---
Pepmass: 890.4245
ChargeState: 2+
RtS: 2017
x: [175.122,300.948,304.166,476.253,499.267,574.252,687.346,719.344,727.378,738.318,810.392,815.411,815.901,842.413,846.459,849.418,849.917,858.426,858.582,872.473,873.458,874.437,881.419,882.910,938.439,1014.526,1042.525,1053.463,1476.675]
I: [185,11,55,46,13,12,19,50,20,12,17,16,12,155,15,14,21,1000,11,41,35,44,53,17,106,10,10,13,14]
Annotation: {"175.122": "y_1", "304.166": "y_2", "738.318": "y_6", "938.439": "y_8", "1053.463": "y_9", "719.344": "y_12++", "499.267": "b_4", "727.378": "b_6", "842.413": "b_7", "1042.525": "b_9", "1476.675": "b_13", "874.437": "y_8-CH4SO", "687.346": "y_12-CH4SO++", "858.426": "precursor-CH4SO++", "881.419": "precursor-H2O++"}
Rank 1: LNDRVEDSIGTM[Oxidation]EER (confidence 0.99)
Modified residues: oxidation on M12
Molecular formula: C70H118N22O30S
Monoisotopic mass: 1778.8105 Da
Share of listed intensity explained: 86%
Backbone bonds with an ion: 7 of 14
From protein: DUF1269 domain-containing protein (BTBSAS_230019, A0A1D2KAT2)
Protein positions: 175-189
Order not fixed by the main ion series: L1-D3, V5-E6, S8-I9, G10-E13

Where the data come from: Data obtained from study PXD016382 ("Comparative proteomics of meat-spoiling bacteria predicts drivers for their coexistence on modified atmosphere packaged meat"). Sample conditions: material: bacterial cells; medium: meat simulation medium; time: exponential growth phase. The protease here was trypsin. Fragmentation: HCD; instrument: Q Exactive HF-X.